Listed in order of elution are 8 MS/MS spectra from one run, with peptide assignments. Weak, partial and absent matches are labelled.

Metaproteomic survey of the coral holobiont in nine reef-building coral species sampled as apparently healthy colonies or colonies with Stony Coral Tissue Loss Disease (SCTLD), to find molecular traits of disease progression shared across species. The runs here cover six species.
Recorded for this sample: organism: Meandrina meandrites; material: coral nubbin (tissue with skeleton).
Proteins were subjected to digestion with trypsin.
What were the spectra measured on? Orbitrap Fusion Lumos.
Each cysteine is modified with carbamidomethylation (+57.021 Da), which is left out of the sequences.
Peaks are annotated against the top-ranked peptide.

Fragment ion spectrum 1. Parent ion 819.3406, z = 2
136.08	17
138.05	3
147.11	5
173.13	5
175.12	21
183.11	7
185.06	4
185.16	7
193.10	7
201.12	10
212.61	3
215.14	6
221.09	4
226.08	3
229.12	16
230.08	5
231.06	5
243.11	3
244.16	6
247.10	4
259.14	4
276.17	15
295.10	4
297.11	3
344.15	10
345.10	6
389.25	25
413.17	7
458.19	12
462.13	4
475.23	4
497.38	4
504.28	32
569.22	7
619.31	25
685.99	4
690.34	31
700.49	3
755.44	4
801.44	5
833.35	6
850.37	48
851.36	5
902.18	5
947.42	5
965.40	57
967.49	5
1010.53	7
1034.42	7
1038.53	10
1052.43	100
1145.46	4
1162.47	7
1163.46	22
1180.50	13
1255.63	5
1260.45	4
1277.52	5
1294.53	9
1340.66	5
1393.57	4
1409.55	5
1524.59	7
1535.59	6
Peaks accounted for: no assignments
Rank 1: no peptide assigned

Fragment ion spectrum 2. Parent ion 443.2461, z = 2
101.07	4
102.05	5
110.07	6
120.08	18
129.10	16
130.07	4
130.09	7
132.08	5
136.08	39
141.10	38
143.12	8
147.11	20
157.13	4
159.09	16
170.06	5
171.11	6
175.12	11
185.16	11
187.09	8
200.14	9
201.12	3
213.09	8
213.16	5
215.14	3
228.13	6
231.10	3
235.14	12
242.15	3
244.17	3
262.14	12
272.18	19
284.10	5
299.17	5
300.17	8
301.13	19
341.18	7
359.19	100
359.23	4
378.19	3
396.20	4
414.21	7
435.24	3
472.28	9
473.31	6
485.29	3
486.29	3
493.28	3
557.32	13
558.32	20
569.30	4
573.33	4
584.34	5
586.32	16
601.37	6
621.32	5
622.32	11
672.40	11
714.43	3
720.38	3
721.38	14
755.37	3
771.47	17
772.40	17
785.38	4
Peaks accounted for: 129.10 y1-H2O+, 130.09 y1-NH3+, 147.11 y1+, 159.09 imm(W), 262.14 y2+, 272.18 a2+, 300.17 b2+, 341.18 y3-H2O+, 359.19 y3+, 378.19 y6-NH3++, 396.20 b3-H2O+, 414.21 b3+, 472.28 y4+, 569.30 y5-NH3+, 586.32 y5+, 755.37 y6-NH3+, 772.40 y6+
Rank 1: LWNIPDK
How sure: 95%
Other contenders: none found

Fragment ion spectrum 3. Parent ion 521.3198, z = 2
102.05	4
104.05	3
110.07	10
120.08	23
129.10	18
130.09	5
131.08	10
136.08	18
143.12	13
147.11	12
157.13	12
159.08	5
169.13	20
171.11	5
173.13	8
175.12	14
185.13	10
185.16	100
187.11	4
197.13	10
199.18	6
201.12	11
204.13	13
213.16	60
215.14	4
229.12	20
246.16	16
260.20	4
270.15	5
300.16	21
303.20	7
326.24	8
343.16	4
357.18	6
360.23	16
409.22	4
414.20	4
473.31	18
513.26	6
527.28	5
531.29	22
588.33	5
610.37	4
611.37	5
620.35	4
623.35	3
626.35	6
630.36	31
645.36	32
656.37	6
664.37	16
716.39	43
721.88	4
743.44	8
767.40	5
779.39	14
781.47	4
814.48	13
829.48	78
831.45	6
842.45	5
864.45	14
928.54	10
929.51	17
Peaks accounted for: 129.10 y1-H2O+, 130.09 y1-NH3+, 143.12 internal LG-CO, 147.11 y1+, 157.13 internal LA-CO, 171.11 internal LG, 185.13 internal LA, 185.16 a2+, 187.11 y2-NH3+, 201.12 internal DL-CO, 204.13 y2+, 213.16 b2+, 229.12 internal DL, 303.20 y3+, 326.24 b3+, 343.16 internal GDLG, 357.18 internal LAGD, 360.23 y4+, 473.31 y5+, 588.33 y6+, 645.36 y7+, 716.39 y8+, 829.48 y9+, 928.54 y10+
Rank 1: IVLAGDLGVGK
How sure: 99%
Other contenders: none found

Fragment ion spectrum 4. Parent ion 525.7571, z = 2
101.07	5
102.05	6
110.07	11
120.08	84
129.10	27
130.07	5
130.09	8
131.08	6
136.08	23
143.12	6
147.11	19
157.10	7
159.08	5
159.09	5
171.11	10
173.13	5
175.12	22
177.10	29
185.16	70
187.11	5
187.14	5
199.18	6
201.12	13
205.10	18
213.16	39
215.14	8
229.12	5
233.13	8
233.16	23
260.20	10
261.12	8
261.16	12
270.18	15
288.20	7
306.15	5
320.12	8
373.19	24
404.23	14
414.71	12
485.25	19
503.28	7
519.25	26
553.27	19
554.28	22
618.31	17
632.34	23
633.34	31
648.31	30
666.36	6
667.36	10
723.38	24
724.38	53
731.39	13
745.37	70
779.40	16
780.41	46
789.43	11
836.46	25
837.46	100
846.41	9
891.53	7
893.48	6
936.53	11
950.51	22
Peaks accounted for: 120.08 imm(F), 136.08 imm(Y), 175.12 y1+, 177.10 a2+, 205.10 b2+, 306.15 b3+, 373.19 y5++, 414.71 y6-H2O++, 485.25 y3+, 648.31 y4+, 745.37 y5+, 846.41 y6+
Rank 1: GFTPYYFR
How sure: 75%
Other contenders: none found

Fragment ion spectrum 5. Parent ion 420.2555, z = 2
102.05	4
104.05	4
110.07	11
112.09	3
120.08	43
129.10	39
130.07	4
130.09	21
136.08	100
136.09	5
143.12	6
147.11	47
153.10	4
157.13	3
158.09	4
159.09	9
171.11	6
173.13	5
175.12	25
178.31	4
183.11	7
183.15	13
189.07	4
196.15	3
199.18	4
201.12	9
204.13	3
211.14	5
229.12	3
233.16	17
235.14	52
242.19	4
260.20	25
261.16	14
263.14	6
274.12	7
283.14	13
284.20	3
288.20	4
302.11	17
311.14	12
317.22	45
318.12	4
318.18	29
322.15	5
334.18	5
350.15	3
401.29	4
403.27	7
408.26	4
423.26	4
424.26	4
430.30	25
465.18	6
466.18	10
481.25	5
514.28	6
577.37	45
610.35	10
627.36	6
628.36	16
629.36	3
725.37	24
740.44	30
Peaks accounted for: 120.08 imm(F), 129.10 y1-H2O+, 130.09 y1-NH3+, 136.08 imm(Y), 143.12 internal IG-CO, 147.11 y1+, 171.11 internal IG, 233.16 internal FI-CO, 235.14 a2+, 242.19 y2-H2O+, 260.20 y2+, 261.16 internal FI, 263.14 b2+, 283.14 internal YF-CO, 284.20 internal IGL, 311.14 internal YF, 317.22 y3+, 318.18 internal FIG, 430.30 y4+, 481.25 internal YFIG, 577.37 y5+, 740.44 y6+
Rank 1: VYFIGLK
How sure: 95%
Other contenders: none found

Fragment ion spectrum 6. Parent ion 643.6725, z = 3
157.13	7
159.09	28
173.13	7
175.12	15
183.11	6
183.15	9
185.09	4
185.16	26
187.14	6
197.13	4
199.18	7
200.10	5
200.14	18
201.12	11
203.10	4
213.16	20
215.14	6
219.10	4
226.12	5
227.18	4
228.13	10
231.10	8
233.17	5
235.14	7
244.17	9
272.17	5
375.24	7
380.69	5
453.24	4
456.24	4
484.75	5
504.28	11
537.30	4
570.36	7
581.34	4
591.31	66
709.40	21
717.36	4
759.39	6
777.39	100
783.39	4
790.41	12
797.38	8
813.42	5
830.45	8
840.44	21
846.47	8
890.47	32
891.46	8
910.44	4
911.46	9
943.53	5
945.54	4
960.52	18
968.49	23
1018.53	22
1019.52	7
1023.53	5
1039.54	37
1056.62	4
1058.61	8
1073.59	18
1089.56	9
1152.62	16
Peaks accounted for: 159.09 imm(W), 173.13 internal TV-CO, 175.12 y1+, 183.11 internal TV-H2O, 200.10 internal AGA, 200.14 internal NI-CO, 201.12 internal TV, 203.10 internal ET-CO, 226.12 b4-NH3++, 228.13 internal NI, 231.10 internal ET, 375.24 y3+, 380.69 y6-NH3++, 453.24 internal PQNI, 456.24 b9++, 484.75 b10++, 504.28 y4+, 581.34 b5+, 591.31 y5+, 709.40 b7+, 777.39 y6+, 840.44 b8+, 890.47 y7+, 968.49 b10+, 1018.53 y9+, 1039.54 b11+, 1089.56 y10+, 1152.62 b12+
Rank 1: KPQNIAGMAGALWSETVR
How sure: 99%
Other contenders: none found

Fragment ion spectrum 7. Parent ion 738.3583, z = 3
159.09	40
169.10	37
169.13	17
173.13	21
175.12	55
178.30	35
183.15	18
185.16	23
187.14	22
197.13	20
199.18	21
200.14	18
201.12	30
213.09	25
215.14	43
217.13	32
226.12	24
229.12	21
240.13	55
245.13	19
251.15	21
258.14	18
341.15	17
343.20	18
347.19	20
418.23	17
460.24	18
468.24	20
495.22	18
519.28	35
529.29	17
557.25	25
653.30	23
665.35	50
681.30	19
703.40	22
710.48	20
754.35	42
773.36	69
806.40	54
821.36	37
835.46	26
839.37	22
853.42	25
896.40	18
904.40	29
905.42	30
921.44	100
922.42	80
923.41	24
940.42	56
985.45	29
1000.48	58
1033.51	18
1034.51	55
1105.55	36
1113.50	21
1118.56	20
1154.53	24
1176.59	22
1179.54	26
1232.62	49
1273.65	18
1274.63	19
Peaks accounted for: no assignments
Rank 1: unassigned

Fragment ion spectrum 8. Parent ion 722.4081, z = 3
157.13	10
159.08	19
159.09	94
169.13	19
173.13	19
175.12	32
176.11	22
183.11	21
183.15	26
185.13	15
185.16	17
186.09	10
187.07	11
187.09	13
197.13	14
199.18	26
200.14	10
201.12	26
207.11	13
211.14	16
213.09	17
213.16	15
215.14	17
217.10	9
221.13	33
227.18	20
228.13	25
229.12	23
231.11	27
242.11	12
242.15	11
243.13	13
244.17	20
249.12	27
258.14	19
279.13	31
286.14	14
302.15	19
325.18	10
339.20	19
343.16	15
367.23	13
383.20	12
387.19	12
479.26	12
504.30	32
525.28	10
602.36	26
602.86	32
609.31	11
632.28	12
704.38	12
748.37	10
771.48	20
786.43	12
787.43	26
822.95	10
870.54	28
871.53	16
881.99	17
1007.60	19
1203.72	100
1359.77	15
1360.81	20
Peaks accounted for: no assignments
Rank 1: no reliable match